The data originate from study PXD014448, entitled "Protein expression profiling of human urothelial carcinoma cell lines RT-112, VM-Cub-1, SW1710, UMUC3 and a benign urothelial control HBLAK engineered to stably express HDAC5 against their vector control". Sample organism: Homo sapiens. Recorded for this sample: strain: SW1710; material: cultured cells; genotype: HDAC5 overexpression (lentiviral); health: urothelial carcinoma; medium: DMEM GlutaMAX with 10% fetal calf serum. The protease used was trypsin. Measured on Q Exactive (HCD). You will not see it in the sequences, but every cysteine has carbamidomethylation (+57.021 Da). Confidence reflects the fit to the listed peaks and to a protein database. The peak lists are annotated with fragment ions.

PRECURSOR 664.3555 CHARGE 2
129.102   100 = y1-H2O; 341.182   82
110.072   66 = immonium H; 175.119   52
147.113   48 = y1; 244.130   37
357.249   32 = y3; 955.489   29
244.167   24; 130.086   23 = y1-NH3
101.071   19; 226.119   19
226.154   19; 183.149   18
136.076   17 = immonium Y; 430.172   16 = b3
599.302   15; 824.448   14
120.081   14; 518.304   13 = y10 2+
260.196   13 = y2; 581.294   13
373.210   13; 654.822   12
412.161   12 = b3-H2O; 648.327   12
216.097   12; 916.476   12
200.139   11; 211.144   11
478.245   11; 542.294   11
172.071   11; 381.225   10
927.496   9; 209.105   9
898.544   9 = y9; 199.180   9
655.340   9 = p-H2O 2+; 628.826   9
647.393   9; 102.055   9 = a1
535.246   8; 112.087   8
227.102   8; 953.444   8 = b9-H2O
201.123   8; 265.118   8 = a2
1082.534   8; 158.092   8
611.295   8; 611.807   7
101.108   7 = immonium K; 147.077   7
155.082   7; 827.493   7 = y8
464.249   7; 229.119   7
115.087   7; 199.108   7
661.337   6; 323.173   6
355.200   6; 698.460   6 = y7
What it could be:
#1 EYHAEGGKVPIK | almost certain
PTMs: none
Precursor error: +2.4 ppm
Cleavages seen: 7 of 11
Protein: Epidermal growth factor receptor (EGFR, P00533)
Location: 868-879
Taxon: Homo sapiens
Observed mass: 1326.696 Da
Order not shown by the fragments: E1-Y2, G6-V9